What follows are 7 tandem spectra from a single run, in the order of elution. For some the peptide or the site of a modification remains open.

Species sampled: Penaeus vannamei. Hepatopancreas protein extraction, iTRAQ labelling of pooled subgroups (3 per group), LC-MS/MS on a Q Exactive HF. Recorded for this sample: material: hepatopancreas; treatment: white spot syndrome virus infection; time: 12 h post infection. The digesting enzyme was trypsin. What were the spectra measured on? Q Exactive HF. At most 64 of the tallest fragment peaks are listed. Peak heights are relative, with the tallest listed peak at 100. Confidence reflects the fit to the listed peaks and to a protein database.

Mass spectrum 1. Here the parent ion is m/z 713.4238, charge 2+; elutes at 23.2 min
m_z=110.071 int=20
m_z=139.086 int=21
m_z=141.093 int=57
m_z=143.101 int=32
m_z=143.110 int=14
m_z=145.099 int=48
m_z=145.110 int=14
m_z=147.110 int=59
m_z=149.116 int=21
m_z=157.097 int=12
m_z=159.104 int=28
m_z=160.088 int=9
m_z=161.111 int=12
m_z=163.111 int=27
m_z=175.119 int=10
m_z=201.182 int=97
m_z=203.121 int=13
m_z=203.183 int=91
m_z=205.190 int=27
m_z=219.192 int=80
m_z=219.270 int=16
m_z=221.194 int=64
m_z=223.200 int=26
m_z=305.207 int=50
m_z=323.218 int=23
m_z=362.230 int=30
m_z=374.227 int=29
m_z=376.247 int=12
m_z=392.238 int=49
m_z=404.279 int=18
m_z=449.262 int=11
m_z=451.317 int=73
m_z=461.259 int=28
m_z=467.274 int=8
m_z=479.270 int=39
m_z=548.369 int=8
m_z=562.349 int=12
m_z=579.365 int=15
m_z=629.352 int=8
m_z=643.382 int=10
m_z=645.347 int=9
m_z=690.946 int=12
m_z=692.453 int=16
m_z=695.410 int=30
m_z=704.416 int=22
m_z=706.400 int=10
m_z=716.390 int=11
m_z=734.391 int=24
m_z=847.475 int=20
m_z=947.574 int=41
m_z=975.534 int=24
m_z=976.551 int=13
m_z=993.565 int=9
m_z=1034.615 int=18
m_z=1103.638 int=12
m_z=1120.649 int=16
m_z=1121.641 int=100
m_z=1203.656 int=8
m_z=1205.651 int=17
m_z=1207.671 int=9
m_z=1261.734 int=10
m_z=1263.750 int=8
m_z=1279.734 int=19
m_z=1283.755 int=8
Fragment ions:
451.317 y1
579.365 y2
692.453 y3
947.574 y6
1034.615 y7
392.238 b1
479.270 b2
734.391 b5
847.475 b6
975.534 b7
562.349 y2-NH3
461.259 b2-H2O
645.347 b4-H2O
716.390 b5-H2O
706.400 a5
704.416 parent-H2O²⁺
305.207 whole tag
Interpretation: [+304.2054]-SSPSALQK[+304.2054]
Confidence: very strong, 98%
Runners-up: none close
Bond coverage: 5 of 7 | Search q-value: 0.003 | Observed mass: 1424.833 Da | Termini: one end was not made by the enzyme | Residues the ladder does not order: P3-A5

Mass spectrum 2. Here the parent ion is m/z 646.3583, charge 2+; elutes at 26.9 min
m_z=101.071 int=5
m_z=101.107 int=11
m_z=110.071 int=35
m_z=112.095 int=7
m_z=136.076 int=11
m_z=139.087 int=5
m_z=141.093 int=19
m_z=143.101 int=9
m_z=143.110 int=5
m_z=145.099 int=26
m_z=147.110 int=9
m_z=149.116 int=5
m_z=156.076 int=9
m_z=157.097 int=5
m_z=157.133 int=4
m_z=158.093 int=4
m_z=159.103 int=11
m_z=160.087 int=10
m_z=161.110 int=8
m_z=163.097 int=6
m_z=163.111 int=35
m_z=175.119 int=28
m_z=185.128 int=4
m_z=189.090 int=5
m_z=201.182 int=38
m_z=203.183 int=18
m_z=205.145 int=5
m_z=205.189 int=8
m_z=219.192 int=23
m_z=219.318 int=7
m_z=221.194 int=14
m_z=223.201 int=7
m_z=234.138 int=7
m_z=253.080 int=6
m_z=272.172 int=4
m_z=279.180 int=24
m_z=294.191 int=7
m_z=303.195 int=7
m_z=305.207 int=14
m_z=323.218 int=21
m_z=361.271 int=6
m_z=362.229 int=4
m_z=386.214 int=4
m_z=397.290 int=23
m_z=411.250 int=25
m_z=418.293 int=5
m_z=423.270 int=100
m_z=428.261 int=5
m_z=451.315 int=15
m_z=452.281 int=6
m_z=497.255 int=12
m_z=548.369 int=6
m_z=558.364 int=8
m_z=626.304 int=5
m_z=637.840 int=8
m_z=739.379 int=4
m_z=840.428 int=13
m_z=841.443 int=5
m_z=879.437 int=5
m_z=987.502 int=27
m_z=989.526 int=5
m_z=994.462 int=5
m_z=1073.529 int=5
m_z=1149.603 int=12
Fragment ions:
175.119 y1
497.255 y4
626.304 y5
739.379 y6
840.428 y7
452.281 b1
989.526 b6
158.093 y1-NH3
637.840 parent-NH3²⁺
101.071 immonium Q
110.071 immonium H
Interpretation: [+304.2054]-FTLEGHQR
Confidence: strong, 90%
Runners-up: none close
Bond coverage: 6 of 7 | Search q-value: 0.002 | Observed mass: 1290.702 Da | Termini: one end was not made by the enzyme | Residues the ladder does not order: G5-H6

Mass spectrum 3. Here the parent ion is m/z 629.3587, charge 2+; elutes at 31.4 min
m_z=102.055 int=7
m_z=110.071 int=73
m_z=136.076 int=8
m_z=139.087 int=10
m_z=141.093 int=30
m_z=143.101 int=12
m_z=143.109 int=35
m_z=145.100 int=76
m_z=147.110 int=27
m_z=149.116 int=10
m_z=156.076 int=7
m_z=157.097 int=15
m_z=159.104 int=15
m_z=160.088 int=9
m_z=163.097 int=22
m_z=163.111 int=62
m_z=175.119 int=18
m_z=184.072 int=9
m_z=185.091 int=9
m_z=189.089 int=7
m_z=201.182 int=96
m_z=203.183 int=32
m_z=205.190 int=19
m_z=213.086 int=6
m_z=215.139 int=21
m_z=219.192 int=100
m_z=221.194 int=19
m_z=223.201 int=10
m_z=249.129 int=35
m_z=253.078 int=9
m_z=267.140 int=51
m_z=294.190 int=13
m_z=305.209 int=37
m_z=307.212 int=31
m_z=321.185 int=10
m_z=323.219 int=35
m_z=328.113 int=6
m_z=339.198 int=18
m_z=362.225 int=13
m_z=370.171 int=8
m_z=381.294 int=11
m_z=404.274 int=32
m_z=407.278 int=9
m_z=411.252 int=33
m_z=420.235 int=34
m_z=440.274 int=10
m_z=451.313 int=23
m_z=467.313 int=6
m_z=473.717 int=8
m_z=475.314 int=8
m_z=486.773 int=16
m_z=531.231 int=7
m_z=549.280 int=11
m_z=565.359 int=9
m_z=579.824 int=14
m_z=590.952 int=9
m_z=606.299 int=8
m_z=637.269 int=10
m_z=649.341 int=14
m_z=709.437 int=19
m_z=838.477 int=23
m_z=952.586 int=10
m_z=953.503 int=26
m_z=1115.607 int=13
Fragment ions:
215.139 y2
709.437 y7
838.477 y8
420.235 b1
549.280 b2
606.299 b3
486.773 b6²⁺
102.055 immonium E
Interpretation: [+304.2054]-DEGPIRAPV
Confidence: weak, 55%
Runners-up: none close
Observed mass: 1256.703 Da

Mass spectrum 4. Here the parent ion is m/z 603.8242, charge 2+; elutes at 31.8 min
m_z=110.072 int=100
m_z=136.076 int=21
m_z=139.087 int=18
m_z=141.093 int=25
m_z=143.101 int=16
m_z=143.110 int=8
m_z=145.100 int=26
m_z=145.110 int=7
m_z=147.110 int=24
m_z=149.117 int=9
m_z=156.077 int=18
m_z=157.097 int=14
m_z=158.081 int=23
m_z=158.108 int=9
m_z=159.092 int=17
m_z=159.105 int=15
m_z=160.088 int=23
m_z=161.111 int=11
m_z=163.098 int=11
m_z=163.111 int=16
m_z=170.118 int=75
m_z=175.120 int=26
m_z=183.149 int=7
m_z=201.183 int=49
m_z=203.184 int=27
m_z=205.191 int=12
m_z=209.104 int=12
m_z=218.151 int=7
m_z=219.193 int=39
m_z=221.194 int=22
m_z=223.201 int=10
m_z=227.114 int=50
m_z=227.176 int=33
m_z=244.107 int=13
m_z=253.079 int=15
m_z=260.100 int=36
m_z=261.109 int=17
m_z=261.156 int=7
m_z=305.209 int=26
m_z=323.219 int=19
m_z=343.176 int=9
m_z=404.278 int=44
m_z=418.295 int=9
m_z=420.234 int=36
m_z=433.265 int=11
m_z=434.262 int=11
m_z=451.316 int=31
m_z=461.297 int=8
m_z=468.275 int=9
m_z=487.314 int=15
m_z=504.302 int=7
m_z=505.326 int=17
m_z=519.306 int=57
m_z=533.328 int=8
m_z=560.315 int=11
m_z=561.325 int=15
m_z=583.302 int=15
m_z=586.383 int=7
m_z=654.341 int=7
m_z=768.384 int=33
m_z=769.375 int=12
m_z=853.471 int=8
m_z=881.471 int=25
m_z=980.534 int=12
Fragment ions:
227.114 y2
468.275 b1
583.302 b2
654.341 b3
768.384 b4
881.471 b5
980.534 b6
209.104 y2-H2O
853.471 a5
110.072 immonium H
136.076 immonium Y
Interpretation: [+304.2054]-YDANLVHA
Confidence: moderate, 65%
Runners-up: none close
Observed mass: 1205.634 Da

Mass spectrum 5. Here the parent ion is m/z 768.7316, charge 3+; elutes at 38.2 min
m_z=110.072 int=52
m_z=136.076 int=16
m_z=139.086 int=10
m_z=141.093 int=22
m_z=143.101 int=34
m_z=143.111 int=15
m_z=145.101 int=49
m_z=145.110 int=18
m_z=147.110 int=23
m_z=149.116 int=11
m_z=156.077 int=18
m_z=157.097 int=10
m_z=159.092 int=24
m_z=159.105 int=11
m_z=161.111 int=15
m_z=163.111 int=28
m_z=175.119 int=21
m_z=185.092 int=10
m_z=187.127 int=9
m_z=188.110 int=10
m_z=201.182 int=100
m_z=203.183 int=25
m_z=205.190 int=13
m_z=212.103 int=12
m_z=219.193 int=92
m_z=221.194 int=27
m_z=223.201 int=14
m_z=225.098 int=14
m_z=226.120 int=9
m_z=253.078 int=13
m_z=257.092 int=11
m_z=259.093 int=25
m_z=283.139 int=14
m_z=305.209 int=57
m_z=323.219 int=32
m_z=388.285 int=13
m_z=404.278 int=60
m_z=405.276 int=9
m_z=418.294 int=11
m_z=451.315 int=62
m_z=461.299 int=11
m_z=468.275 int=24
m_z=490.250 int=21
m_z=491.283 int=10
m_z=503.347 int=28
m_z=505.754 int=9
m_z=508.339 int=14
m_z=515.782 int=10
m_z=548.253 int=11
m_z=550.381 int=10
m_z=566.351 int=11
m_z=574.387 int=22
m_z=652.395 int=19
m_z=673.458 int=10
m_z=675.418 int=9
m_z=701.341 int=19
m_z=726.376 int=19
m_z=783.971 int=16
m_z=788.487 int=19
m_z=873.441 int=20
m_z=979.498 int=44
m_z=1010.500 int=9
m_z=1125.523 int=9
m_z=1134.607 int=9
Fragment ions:
451.315 y1
508.339 y2
652.395 y4
979.498 y7
490.250 y7²⁺
675.418 b4
515.782 b8-NH3²⁺
Interpretation: K[+304.2054]NAGPAFGFMPDDGSGK[+304.2054]
Confidence: weak, 45%
Runners-up: [+304.2054]-KNAGPAFGFMPDDGSGK[+304.2054], very weak, 10%
The fragments leave the site open.
Observed mass: 2303.173 Da

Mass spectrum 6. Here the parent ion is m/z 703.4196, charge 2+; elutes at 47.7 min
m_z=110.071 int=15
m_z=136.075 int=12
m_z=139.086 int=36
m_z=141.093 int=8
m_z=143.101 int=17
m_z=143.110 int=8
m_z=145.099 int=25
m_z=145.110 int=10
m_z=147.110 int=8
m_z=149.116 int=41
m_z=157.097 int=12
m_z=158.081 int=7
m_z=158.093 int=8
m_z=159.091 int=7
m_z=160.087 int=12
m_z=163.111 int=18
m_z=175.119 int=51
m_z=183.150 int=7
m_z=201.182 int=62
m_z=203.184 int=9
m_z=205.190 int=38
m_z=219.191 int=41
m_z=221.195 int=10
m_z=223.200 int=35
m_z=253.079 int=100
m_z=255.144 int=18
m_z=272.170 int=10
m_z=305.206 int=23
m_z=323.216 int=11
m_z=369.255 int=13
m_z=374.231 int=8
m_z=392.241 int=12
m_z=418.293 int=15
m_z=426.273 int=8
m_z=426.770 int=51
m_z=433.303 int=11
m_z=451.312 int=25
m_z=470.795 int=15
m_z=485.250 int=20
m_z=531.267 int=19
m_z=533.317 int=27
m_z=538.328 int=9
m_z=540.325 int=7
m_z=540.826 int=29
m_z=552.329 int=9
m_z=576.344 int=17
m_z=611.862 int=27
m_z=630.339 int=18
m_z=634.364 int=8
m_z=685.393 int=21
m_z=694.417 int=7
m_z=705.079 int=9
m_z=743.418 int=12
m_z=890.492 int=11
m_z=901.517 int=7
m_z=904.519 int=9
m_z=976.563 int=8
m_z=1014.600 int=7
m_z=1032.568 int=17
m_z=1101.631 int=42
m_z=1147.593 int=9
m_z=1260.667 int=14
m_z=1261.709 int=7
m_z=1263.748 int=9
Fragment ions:
175.119 y1
901.517 y8
1014.600 y9
392.241 b1
634.364 b3
158.093 y1-NH3
1101.631 b8-NH3
694.417 parent-H2O²⁺
Interpretation: [+304.2054]-SLENLGSLIR
Confidence: weak, 55%
Runners-up: none close
Observed mass: 1404.825 Da

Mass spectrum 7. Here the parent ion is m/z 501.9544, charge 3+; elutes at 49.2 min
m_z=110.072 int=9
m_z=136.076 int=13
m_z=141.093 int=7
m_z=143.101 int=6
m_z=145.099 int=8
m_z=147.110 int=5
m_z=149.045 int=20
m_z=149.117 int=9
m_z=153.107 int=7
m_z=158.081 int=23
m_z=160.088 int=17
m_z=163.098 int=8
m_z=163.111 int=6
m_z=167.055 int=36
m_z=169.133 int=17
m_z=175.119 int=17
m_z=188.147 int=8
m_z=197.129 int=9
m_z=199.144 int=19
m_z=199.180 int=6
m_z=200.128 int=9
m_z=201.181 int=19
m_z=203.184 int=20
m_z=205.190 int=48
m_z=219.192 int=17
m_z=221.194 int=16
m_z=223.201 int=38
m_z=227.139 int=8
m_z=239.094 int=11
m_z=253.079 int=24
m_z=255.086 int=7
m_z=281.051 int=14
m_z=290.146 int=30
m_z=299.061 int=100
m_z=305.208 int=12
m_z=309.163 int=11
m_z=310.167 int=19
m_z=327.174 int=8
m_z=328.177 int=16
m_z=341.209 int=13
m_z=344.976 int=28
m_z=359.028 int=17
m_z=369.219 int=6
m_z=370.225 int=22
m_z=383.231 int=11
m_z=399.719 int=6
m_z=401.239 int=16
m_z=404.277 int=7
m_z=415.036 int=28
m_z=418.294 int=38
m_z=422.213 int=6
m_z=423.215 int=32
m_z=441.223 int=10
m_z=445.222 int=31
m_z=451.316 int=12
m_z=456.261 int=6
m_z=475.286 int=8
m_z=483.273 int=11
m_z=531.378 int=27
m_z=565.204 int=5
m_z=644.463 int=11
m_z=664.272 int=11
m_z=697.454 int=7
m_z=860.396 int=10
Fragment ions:
175.119 y1
290.146 y2
565.204 y4
664.272 y5
860.396 y7
418.294 b1
531.378 b2
644.463 b3
Interpretation: [+304.2054]-LLLPVVC[+57.0215]N[+0.9840]DR
Confidence: strong, 85%
Runners-up: none close
Bond coverage: 7 of 9 | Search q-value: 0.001 | Observed mass: 1502.841 Da | Residues the ladder does not order: P4-V5, C7-N8